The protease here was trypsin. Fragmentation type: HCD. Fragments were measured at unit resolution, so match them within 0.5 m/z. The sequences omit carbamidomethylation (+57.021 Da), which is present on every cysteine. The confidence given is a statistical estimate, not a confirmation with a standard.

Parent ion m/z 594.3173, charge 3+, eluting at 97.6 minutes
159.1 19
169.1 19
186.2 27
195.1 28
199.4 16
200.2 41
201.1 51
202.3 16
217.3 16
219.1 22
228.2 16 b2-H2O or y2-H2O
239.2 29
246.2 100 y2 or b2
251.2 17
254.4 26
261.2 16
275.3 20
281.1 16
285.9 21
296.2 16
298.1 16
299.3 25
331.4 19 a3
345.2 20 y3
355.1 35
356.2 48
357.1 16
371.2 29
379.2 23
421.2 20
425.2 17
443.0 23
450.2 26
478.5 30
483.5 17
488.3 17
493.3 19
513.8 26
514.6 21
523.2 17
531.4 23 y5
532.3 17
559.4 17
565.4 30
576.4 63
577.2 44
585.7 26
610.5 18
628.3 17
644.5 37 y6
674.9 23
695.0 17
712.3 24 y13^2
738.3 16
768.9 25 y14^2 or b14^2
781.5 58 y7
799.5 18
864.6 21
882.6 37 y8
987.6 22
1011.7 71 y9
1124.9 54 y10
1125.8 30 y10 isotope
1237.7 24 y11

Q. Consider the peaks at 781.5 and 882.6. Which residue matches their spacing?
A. The difference is 101.1, which corresponds to threonine (T), residue mass 101.0.

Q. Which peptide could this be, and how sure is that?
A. MNLGQILETHLGEVAR
Posterior probability: 99%